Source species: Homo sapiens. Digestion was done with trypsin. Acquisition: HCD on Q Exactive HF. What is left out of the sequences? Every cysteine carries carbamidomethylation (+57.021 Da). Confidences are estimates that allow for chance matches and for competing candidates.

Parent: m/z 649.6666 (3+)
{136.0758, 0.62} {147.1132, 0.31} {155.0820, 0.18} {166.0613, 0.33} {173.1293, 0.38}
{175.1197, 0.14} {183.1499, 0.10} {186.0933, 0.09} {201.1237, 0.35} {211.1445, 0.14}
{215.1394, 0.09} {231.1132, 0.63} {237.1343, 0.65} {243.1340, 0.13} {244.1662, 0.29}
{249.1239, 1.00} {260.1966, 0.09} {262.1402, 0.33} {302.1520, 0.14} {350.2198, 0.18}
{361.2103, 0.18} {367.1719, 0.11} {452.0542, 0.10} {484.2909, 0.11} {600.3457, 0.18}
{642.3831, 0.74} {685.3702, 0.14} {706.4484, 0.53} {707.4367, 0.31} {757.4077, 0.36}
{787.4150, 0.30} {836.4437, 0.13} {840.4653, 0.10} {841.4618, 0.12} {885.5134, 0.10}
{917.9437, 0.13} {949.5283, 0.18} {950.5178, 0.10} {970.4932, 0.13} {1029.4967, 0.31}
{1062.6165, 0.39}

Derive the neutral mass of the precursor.
First m/z − 1.00728, then × 3: 1945.978 Da.

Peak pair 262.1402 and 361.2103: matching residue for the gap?
Measured gap 99.0701 versus residue mass 99.0684: a match to valine (V).

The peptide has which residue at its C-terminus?
Lysine [K].

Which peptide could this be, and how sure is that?
* EFPGFLENQKDPLAVDK, 0.99

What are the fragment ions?
249.12: a2; 642.38: y6; 757.41: y7; 262.14: y2; 147.11: y1; 787.42: y14++; 361.21: y3; 302.15: int. FPG; 685.37: y12++; 885.51: y8